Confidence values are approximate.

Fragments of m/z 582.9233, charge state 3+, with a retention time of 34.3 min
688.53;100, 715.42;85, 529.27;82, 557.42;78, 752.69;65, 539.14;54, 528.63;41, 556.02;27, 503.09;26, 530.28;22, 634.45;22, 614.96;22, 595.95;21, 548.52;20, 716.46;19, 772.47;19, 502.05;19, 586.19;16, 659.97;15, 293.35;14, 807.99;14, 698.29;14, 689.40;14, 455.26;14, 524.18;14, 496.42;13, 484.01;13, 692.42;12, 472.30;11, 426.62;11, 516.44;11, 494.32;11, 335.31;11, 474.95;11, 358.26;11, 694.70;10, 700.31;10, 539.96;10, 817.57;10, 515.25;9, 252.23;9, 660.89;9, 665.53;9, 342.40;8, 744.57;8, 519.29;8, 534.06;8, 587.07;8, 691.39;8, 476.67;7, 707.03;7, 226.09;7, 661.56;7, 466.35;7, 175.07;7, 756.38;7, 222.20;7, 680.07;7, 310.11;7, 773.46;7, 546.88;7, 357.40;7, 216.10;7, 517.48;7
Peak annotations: 175.07 = y1, 216.10 = a2, 226.09 = b2-H2O, 335.31 = y2, 358.26 = y5^2, 455.26 = y6^2 or y3-NH3, 472.30 = y3, 484.01 = y7^2, 519.29 = b4, 529.27 = y4, 530.28 = y4 13C, 557.42 = y8^2, 614.96 = y9^2, 634.45 = b5, 688.53 = y10^2, 707.03 = b11^2, 715.42 = y5, 716.46 = y5 13C, 752.69 = y11^2
Best hit: NEKFDFGH(cam)WGHC(cam)R 35% or NEKFD(cam)FGHWGHC(cam)R 20% or NEK(cam)FDFGHWGHC(cam)R 15%

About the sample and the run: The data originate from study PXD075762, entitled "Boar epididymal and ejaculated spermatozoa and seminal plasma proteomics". Biological source: Sus scrofa domesticus. The proteins underwent trypsin digestion. For these measurements the instrument was LTQ Orbitrap Velos and fragmentation was done by CID. The fragment scans are low resolution (about ±0.5 m/z).